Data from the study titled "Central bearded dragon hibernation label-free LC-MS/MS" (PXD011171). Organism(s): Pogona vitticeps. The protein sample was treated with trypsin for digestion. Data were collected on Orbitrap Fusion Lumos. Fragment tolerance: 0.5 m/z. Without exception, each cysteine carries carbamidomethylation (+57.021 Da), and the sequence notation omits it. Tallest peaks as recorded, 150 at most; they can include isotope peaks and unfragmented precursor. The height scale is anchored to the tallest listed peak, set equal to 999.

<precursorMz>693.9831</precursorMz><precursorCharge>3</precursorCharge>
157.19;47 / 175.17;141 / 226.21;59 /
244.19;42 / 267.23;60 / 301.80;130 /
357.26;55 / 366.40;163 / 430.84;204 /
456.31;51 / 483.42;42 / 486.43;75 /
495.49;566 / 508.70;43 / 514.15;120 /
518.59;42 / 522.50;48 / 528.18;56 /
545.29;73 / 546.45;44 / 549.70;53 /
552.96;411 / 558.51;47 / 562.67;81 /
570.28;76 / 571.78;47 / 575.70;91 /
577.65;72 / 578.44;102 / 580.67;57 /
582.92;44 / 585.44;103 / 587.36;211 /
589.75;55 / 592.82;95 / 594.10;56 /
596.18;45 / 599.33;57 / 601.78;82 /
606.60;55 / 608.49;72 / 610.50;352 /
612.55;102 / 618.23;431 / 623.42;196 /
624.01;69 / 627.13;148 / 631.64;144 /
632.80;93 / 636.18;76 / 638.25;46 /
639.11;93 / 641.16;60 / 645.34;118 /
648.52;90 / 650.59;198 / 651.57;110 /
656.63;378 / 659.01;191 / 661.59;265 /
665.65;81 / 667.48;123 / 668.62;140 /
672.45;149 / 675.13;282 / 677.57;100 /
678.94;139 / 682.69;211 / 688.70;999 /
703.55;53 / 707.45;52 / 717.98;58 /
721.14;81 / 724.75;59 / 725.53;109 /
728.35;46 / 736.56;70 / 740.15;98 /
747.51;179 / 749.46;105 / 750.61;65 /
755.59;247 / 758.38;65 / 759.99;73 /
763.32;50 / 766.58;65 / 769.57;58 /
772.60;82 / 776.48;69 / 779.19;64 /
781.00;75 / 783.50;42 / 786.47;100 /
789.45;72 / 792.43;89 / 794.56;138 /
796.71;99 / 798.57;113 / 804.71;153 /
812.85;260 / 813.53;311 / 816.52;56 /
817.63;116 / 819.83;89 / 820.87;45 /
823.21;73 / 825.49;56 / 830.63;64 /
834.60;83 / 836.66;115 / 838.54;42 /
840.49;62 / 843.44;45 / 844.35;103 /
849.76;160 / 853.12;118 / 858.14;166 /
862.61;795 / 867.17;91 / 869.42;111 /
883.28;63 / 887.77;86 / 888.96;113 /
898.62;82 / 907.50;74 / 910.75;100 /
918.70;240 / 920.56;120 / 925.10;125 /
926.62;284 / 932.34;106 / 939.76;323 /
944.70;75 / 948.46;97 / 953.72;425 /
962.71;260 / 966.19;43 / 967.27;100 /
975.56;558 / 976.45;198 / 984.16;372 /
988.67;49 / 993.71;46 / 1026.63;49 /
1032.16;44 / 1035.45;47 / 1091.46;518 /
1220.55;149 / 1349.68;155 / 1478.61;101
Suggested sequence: LAYQRNDDDEEEAARER (0.99)
PTMs: none
Molecular formula: C83H130N28O35
Calculated mass: 2078.9253 Da
Intensity explained: 23%
Backbone bonds with an ion: 12 of 16
Taxon: Pogona vitticeps
Order taken from the database: Q4-R5, N6-D7, A13-R15
Interpreted peaks: y8++ (495.49); b9 (1091.46); b16++ (953.72); y9++ (552.96); y16+++ (656.63); y16++ (984.16); y10++ (610.50); y6++ (366.40); b11 (1349.68); b10 (1220.55); y1 (175.17); y5++ (301.80); b15++ (888.96); b7-NH3 (844.35); y14+++ (578.44); b12 (1478.61); b12++ (740.15); y15++ (948.46); y14++ (867.17); y12++ (724.75); b6-H2O (728.35)